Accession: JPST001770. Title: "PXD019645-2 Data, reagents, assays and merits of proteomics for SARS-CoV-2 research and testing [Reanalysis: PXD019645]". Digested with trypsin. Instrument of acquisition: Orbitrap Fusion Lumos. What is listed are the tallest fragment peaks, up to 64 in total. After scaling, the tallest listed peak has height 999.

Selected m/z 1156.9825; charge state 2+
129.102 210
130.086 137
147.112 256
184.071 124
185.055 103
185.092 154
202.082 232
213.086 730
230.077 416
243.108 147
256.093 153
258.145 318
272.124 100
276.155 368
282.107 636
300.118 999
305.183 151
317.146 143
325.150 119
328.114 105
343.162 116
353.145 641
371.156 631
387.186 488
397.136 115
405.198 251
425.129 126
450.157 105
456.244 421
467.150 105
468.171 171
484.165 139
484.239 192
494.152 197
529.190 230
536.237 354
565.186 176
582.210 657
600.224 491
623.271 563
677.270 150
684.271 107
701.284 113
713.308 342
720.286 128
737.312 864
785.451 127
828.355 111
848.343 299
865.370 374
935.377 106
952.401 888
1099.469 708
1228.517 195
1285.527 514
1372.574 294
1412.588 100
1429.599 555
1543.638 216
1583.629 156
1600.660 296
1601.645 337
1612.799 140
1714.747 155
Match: NDPDSALGNGSGEFSQNSMEEK [0.99]
PTMs: none
Molecular formula: C92H141N27O41S
Calculated monoisotopic mass: 2311.9499 Da
Precursor error: +0.2 ppm
Intensity explained: 77%
Cleavages seen: 18 of 21
Precursor neutral mass: 2311.950 Da
Matched peaks:
129.102 y1-H2O
130.086 y1-NH3
147.112 y1
185.092 int(DP-CO)
202.082 a2
213.086 int(DP)
230.077 b2
243.108 int(QN)
258.145 y2-H2O
276.155 y2
282.107 int(PDS-H2O)
300.118 int(PDS)
328.114 int(DPD)
371.156 int(PDSA)
387.186 y3-H2O
405.198 y3
425.129 b4-NH3
484.239 int(PDSAL)
529.190 b5
536.237 y4
582.210 b6-H2O
600.224 b6
623.271 y5
713.308 b7
720.286 y6-NH3
737.312 y6
848.343 y7-NH3
865.370 y7
935.377 y8-NH3
952.401 y8
1099.469 y9
1228.517 y10
1285.527 y11
1372.574 y12
1429.599 y13
1543.638 y14
1583.629 y15-NH3
1600.660 y15